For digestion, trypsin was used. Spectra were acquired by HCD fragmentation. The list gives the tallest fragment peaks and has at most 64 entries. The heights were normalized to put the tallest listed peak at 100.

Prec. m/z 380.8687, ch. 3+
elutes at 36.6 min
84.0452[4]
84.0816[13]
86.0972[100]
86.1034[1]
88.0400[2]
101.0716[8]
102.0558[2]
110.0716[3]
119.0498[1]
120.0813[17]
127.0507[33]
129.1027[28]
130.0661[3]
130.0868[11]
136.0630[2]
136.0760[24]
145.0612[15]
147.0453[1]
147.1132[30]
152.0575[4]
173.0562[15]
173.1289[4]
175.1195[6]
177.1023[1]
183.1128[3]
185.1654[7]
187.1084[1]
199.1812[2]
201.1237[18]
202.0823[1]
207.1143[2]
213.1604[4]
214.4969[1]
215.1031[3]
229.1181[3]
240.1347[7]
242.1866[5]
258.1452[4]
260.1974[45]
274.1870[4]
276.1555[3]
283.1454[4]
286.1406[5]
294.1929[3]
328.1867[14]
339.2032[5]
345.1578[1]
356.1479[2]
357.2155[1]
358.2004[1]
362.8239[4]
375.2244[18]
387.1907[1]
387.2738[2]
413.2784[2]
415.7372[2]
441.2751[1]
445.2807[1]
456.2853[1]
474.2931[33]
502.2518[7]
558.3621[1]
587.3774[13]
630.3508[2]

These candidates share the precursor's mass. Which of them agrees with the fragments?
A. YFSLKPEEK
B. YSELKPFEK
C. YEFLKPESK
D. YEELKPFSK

(A)

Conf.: 99%
Marked peaks:
* 147.1132 = y1
* 276.1555 = y2
* 502.2518 = y4
* 630.3508 = y5
* 415.7372 = y7++
* 129.1027 = y1-H2O
* 130.0868 = y1-NH3
* 258.1452 = y2-H2O
* 130.0661 = y2-NH3++
* 387.1907 = y3-H2O
* 283.1454 = a2
* 356.1479 = int. PEE
* 84.0452 = immonium E-H2O
* 84.0816 = immonium K-NH3
* 86.0972 = immonium L/I
* 102.0558 = immonium E
* 120.0813 = immonium F
* 136.0760 = immonium Y